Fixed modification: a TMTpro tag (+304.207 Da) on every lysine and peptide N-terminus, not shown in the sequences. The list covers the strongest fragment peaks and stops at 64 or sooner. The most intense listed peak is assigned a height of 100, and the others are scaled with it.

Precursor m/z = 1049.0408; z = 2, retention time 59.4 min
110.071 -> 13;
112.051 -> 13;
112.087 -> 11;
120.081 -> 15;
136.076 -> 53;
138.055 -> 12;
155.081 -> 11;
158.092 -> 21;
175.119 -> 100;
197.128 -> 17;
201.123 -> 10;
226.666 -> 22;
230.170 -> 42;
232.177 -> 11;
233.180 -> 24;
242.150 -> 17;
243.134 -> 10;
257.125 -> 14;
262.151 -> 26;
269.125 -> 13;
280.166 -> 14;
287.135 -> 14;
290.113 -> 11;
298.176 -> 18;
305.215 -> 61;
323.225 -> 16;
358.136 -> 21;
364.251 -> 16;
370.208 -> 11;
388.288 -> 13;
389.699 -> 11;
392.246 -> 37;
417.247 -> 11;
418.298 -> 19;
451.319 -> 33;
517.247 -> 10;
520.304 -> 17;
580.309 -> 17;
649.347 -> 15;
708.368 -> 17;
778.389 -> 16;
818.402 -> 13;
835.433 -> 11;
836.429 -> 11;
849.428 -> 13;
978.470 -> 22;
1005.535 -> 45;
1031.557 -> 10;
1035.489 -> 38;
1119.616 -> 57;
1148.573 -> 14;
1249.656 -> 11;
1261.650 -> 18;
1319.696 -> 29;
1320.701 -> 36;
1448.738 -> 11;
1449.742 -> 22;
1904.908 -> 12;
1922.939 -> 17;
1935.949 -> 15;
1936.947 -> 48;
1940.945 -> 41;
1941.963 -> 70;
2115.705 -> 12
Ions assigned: 175.119: y1 +R; 417.247: y3 +IE; 580.309: y4 +Y; 708.368: y5 +Q; 836.429: y6 +Q; 1119.616: y9 +GIL; 1319.696: y11 +AE; 1448.738: y12 +E; 392.246: b1 +S; 520.304: b2 +Q; 649.347: b3 +E; 778.389: b4 +E; 849.428: b5 +A; 978.470: b6 +E; 1035.489: b7 +G; 1148.573: b8 +I; 1261.650: b9 +L; 158.092: y1-NH3; 287.135: y2-NH3; 364.251: a1; 242.150: int. LQ; 243.134: int. IE; 257.125: int. QQ; 370.208: int. LQQ; 112.087: R-NH3 immonium; 136.076: Y immonium; 305.215: cleaved tag; 1320.701: y11 M+1
First choice: SQEEAEGILQQYIER
Probability correct: 0.99
PTMs: only the fixed ones; Calculated mass: 2096.0711 Da; Mass error: -1.9 ppm; Share of listed intensity explained: 50%; Protein's organism: Homo sapiens; Observed mass: 2096.067 Da

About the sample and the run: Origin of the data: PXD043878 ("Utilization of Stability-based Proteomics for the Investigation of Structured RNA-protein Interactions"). Species: Homo sapiens. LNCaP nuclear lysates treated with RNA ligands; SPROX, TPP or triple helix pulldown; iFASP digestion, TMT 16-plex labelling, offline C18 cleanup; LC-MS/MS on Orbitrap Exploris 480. Recorded for this sample: strain: LNCaP; material: nuclear lysate. Proteolytic enzyme: trypsin. Mass spectrometer: Orbitrap Exploris 480. Fragmentation method: HCD.